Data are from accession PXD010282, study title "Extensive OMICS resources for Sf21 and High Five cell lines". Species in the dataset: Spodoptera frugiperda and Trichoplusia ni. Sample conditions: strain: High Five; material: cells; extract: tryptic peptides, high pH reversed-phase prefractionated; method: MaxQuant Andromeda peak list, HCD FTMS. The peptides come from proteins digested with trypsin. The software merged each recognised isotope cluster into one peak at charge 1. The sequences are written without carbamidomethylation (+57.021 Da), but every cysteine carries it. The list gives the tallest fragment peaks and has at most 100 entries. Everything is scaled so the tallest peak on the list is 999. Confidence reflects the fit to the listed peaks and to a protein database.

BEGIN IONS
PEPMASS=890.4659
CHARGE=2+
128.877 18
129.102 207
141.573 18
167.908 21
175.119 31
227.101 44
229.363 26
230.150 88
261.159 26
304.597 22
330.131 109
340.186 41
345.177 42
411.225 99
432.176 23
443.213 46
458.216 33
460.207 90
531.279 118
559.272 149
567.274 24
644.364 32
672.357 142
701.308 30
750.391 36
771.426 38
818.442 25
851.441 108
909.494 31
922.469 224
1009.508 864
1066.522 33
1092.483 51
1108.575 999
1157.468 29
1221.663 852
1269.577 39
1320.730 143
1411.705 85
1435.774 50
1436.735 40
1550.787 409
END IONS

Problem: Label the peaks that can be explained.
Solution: 175.119 = y1 +R, 750.391 = y6, 851.441 = y7 +T, 922.469 = y8 +A, 1009.508 = y9 +S, 1108.575 = y10 +V, 1221.663 = y11 +I, 1320.730 = y12 +V, 1550.787 = y14 +DD, 230.150 = b2 +TK, 345.177 = b3 +D, 460.207 = b4 +D, 559.272 = b5 +V, 672.357 = b6 +I, 771.426 = b7 +V, 531.279 = a5, 644.364 = a6, 330.131 = int(DDV), 443.213 = int(DDVI)

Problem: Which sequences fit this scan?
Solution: TKDDVIVSATNFVSQR (firm)

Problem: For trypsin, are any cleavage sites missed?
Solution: The enzyme failed to cut after K2, giving a count of 1.

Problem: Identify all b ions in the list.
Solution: b2, b3, b4, b5, b6 and b7.

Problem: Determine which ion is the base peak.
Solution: m/z 1108.575, ion y10, the last 10 residues (VSATNFVSQR), charge 1+.